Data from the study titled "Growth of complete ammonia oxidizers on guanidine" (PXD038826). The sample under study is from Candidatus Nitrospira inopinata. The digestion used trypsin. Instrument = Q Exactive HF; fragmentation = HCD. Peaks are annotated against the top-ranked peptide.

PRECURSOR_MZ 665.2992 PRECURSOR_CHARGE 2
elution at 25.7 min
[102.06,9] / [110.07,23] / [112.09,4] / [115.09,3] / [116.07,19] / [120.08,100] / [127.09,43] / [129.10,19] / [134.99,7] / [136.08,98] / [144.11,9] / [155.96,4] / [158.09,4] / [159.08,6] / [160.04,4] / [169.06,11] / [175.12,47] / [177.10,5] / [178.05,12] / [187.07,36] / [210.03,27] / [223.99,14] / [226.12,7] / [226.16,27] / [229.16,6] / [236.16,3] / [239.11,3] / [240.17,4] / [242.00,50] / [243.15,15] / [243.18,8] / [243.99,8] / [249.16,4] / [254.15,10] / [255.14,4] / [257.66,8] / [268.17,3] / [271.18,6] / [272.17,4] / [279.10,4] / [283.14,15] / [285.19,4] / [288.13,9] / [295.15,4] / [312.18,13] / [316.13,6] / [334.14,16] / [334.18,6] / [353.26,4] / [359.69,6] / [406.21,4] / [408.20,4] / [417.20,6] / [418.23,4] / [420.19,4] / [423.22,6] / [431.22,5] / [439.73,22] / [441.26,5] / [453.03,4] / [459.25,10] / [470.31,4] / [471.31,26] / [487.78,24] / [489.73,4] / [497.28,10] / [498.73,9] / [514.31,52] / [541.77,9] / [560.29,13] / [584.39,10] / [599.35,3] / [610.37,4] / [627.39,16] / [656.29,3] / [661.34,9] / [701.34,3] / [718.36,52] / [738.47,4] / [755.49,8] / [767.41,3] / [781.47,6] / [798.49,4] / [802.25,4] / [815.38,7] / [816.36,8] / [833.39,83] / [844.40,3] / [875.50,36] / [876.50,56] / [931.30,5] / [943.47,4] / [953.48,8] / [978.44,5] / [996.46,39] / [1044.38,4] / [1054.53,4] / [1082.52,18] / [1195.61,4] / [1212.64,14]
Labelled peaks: 175.12 is y1; 312.18 is y2; 459.25 is y3; 560.29 is y4; 661.34 is y5; 718.36 is y6; 359.69 is y6(2+); 833.39 is y7; 417.20 is y7(2+); 996.46 is y8; 498.73 is y8(2+); 187.07 is b2; 334.14 is b3; 158.09 is y1-17; 295.15 is y2-17; 701.34 is y6-17; 815.38 is y7-18; 816.36 is y7-17; 408.20 is y7-18(2+); 978.44 is y8-18; 489.73 is y8-18(2+); 169.06 is b2-18; 316.13 is b3-18; 102.06 is a1; 159.08 is a2; 656.29 is precursor-18(2+); 279.10 is internal YN(deam); 110.07 is imm. H; 112.09 is imm. R-17; 120.08 is imm. F; 136.08 is imm. Y
Leading candidate: EGFYN(deam)GTTFHR
Conf.: 99%
Other contenders: none close
Calculated monoisotopic mass: 1328.5786 Da
Explained intensity: 45%
Protein match: Peptidyl-prolyl cis-trans isomerase (ppiB, A0A0S4KTT3)
Residues: 46-56
Protein's organism: Candidatus Nitrospira
Order taken from the database: E1-G2